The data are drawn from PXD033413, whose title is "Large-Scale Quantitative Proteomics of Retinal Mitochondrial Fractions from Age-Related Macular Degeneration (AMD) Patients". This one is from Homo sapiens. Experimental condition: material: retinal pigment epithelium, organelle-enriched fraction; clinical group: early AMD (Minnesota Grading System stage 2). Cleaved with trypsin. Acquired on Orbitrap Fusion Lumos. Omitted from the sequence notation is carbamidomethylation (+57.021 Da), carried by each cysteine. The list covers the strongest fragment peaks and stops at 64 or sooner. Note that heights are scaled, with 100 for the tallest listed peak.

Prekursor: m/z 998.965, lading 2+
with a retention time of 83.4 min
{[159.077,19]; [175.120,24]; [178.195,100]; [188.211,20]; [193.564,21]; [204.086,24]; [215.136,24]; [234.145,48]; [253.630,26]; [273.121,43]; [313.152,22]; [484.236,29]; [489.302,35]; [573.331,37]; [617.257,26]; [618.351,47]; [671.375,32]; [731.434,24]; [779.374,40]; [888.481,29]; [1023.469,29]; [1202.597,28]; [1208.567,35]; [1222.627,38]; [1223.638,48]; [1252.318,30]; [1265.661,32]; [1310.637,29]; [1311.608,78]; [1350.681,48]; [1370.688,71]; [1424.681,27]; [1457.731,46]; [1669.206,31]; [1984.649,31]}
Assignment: SANMDQGATDFQIEAAISK [90%]
PTMs: none
Share of listed intensity explained: 28%
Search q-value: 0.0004
Taxon: Homo sapiens
Peptide ends: one end was not made by the enzyme
Stretches of unproven order: S1-A2, M4-Q6, G7-A8, T9-Q12, A15-I17, S18-K19
Fragment ions: b2 159.08, y2 234.15, b3 273.12, y5 489.30, y6 618.35, y7 731.43, y11 1222.63, y11 13C 1223.64, y13 1350.68